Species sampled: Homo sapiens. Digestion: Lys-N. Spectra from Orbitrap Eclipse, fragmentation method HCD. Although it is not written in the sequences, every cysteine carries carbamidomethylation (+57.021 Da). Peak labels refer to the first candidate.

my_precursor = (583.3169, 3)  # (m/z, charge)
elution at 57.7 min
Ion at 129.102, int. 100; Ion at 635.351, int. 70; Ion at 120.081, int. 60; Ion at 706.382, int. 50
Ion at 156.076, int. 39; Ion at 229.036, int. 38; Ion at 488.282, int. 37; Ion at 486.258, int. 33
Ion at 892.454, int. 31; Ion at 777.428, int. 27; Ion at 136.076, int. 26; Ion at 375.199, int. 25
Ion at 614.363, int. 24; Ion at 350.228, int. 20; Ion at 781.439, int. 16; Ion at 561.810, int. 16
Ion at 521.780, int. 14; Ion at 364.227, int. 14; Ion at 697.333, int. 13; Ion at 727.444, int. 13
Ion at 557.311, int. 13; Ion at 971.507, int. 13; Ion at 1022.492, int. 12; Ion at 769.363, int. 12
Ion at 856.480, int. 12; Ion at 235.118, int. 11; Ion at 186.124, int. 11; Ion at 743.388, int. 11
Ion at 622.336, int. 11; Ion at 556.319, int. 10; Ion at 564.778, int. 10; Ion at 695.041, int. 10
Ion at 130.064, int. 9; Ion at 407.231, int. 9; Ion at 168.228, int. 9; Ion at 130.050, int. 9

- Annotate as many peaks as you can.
  imm F (120.081) | y(1)-H2O+ (130.050) | b(6)++ (364.227) | y(3)+ (375.199) | b(8)++ (486.258) | y(4)+ (488.282) | b(9)++ (521.780) | b(5)+ (614.363) | y(5)+ (635.351) | y(6)+ (706.382) | b(6)+ (727.444) | y(7)+ (777.428) | b(7)+ (856.480) | y(8)+ (892.454) | b(8)+ (971.507)

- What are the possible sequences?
  KRISEIEDAAFLARE
How sure: firm, 99%